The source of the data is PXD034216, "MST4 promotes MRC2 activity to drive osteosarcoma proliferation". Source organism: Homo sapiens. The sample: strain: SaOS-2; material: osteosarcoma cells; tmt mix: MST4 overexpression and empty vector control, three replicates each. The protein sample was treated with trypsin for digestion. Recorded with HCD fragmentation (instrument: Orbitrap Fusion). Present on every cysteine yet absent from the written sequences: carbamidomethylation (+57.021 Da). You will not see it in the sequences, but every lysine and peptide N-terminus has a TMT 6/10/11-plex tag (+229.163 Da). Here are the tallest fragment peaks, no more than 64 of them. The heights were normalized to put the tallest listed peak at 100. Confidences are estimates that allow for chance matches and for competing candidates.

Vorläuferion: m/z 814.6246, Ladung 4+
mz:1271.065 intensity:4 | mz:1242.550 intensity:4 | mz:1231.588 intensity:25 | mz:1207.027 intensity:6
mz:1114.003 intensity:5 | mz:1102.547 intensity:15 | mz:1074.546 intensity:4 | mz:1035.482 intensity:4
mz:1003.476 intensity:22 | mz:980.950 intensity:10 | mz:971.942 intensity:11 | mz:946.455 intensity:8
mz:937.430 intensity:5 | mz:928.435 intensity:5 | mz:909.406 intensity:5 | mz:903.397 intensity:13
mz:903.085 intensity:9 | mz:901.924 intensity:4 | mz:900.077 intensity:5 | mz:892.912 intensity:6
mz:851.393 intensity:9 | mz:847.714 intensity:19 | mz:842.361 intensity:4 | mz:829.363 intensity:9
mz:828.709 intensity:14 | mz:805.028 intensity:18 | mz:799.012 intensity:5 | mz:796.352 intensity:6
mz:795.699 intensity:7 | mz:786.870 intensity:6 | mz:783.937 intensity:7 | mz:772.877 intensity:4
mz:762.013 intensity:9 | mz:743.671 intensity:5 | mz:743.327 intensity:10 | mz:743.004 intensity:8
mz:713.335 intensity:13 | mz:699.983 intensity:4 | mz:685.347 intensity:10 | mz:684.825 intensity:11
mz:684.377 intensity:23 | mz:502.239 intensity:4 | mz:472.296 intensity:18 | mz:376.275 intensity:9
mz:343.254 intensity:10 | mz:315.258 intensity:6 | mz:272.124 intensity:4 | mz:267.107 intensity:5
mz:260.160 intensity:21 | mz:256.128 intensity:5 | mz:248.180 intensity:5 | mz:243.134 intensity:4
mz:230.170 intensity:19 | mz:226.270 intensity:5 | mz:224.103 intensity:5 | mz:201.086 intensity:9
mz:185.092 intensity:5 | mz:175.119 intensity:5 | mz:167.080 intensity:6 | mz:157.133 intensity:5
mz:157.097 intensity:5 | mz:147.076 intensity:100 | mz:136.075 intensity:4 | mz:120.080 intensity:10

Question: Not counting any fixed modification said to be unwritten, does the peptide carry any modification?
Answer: No, none to report.

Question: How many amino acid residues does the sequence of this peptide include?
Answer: 29 residues in total.

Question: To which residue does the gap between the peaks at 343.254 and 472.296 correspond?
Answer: The gap is 129.042, which matches glutamate (E), residue mass 129.043.

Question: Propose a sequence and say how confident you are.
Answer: IEPDMMGVEHGFETASHEGEAGPSAEALQ (0.99)

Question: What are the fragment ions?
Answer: y1 +Q at 147.076, y2 +L at 260.160, b1 +I at 343.254, b2 +E at 472.296, b4 +PD at 684.377, b6 +MM at 946.455, b7 +G at 1003.476, b8 +V at 1102.547, b9 +E at 1231.588, b10^2 +H at 684.825, b11^2 +G at 713.335, b12^2 +F at 786.870, b13^2 +E at 851.393, b14^2 +T at 901.924, b15^2 +A at 937.430, b16^2 +S at 980.950, b17^3 +H at 699.983, b18^2 +E at 1114.003, b18^3 at 743.004, b19^3 +G at 762.013, b20^2 +E at 1207.027, b20^3 at 805.028, b21^2 +A at 1242.550, b21^3 at 828.709, b22^2 +G at 1271.065, b22^3 at 847.714, y2-NH3 at 243.134, b6-H2O at 928.435, b14-H2O^2 at 892.912, b16-H2O^2 at 971.942, a1 at 315.258, a8 at 1074.546, int. GV at 157.097, int. PS-H2O at 167.080, int. PS at 185.092, int. EA at 201.086, int. PSA at 256.128, int. EH at 267.107, int. AEA at 272.124, immonium F at 120.080, cleaved tag at 230.170

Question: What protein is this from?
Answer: Nucleus accumbens-associated protein 1 (NACC1, Q96RE7), residues 499 to 527.

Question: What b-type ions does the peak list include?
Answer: b1, b2, b4, b6, b7, b8, b9, b10, b11, b12, b13, b14, b15, b16, b17, b18, b19, b20, b21 and b22.

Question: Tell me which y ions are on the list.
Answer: y1 and y2.

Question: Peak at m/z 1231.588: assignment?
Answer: At m/z 1231.588: b9, corresponding to the first 9 residues (IEPDMMGVE), charge 1+.